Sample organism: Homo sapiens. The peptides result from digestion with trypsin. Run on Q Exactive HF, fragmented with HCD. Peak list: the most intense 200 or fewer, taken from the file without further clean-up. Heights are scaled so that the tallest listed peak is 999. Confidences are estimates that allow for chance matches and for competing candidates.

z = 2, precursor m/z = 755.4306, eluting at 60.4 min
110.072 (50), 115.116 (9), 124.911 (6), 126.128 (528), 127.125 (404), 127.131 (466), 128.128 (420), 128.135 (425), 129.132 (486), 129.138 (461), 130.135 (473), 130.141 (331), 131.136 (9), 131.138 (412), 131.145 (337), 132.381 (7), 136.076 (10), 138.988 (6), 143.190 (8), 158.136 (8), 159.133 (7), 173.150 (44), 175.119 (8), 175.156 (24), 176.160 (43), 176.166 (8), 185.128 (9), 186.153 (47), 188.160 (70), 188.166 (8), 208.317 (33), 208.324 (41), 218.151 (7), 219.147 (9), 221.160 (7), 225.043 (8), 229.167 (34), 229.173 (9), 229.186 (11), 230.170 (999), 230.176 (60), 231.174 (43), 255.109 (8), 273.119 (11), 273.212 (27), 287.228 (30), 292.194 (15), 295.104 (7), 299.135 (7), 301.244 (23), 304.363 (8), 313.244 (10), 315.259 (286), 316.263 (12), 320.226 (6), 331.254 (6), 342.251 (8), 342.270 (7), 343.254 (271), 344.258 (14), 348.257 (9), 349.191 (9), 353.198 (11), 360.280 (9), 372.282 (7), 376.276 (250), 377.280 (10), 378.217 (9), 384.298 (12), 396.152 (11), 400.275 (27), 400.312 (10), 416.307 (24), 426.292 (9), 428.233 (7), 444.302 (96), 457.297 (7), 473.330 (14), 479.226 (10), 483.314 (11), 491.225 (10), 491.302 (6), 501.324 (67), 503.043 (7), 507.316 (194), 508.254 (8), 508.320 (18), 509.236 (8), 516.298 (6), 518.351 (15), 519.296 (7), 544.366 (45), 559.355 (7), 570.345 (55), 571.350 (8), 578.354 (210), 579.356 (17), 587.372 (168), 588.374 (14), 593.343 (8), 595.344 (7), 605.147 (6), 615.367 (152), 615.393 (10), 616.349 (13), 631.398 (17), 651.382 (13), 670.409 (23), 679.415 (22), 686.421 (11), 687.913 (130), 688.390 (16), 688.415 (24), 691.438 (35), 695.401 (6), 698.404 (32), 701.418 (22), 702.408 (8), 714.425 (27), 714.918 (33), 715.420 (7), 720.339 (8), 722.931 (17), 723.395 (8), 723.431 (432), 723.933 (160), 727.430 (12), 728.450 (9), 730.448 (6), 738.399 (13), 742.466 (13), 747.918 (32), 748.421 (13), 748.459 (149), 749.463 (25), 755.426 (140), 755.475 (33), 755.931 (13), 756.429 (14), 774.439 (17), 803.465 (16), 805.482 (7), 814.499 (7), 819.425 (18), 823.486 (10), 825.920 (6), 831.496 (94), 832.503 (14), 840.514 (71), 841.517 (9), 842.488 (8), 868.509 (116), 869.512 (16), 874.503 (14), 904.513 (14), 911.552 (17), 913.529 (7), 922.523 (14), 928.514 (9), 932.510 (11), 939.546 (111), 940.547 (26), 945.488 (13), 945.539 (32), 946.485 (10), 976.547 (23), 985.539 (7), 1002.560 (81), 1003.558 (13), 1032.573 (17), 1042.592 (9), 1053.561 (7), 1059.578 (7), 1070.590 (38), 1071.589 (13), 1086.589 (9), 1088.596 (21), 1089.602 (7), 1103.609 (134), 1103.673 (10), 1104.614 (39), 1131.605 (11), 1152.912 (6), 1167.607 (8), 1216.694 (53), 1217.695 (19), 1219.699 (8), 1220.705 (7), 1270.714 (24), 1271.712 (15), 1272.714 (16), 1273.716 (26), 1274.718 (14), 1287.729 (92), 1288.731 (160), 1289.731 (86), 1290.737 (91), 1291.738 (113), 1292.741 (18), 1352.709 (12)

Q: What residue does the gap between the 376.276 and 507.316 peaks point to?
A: The gap equals 131.040 and corresponds to methionine (M), which has a residue mass of 131.040.

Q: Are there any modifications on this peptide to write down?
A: Affirmative: a TMT 6/10/11-plex tag on the N-terminus, oxidation on M5 and a TMT 6/10/11-plex tag on K10.

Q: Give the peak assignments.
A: 126.128: tag reporter, 127.125: tag reporter, 127.131: tag reporter, 128.128: tag reporter, 128.135: tag reporter, 129.132: tag reporter, 129.138: tag reporter, 130.135: tag reporter, 130.141: tag reporter, 131.136: tag reporter, 131.138: tag reporter, 131.145: tag reporter, 230.170: intact tag, 231.174: intact tag isotope, 255.109: internal TGN-H2O, 273.119: internal TGN, 315.259: a1, 316.263: a1 isotope, 343.254: b1, 344.258: b1 isotope, 376.276: y1, 377.280: y1 isotope, 416.307: a2, 426.292: b2-H2O, 444.302: b2, 473.330: a3, 483.314: b3-H2O, 501.324: b3, 507.316: y2, 508.320: y2 isotope, 578.354: y3, 579.356: y3 isotope, 587.372: a4, 588.374: a4 isotope, 615.367: b4, 691.438: y4, 698.404: b5-CH4SO, 723.431: precursor-CH4SO^2+, 723.933: precursor-CH4SO^2+ isotope, 748.459: y5, 749.463: y5 isotope, 755.426: precursor^2+, 755.931: precursor^2+ isotope, 756.429: precursor^2+ 2nd isotope, 819.425: b6, 831.496: y6-CH4SO, 832.503: y6-CH4SO isotope, 868.509: b7-CH4SO, 869.512: b7-CH4SO isotope, 904.513: a7, 932.510: b7, 939.546: b8-CH4SO, 940.547: b8-CH4SO isotope, 945.539: y7-CH4SO, 985.539: b8-H2O, 1002.560: y8-CH4SO, 1003.558: y8-CH4SO isotope, 1070.590: b9-CH4SO, 1071.589: b9-CH4SO isotope, 1103.609: y9-CH4SO, 1104.614: y9-CH4SO isotope, 1167.607: y9

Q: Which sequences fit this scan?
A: (tmt)-ITGNM(ox)GLAMK(tmt) (prob. 0.99)

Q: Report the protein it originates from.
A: Sterol carrier protein 2 (SCP2, P22307), residues 525 to 534.